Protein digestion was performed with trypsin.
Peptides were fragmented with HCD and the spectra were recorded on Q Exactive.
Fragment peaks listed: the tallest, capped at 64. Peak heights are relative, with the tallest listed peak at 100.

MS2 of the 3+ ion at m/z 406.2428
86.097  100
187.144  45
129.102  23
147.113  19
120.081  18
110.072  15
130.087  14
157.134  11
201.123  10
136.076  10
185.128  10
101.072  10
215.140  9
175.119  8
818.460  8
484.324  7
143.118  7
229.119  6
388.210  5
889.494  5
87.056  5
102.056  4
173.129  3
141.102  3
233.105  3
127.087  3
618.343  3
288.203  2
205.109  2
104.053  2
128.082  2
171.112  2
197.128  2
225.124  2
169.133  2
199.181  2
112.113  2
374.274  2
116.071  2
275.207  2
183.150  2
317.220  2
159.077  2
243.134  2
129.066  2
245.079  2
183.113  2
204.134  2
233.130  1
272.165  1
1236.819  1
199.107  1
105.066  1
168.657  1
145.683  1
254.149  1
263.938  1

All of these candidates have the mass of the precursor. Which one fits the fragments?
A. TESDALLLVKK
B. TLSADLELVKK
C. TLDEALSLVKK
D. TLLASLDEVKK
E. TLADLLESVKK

Selected: D, TLLASLDEVKK. b and y ions matched in the spectrum: 3 for A, 4 for B, 4 for C, 7 for D and 4 for E.

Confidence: 99%
Identified fragments: imm L/I 86.10 | a2 187.14 | y1-H2O 129.10 | y1 147.11 | y1-NH3 130.09 | internal LA-CO 157.13 | internal SL 201.12 | internal LA 185.13 | b2 215.14 | y7 818.46 | internal LD 229.12 | y8 889.49 | imm E 102.06 | internal SL-CO 173.13 | y5 618.34 | b2-H2O 197.13 | y3 374.27 | y2 275.21 | internal AS 159.08 | internal SL-H2O 183.11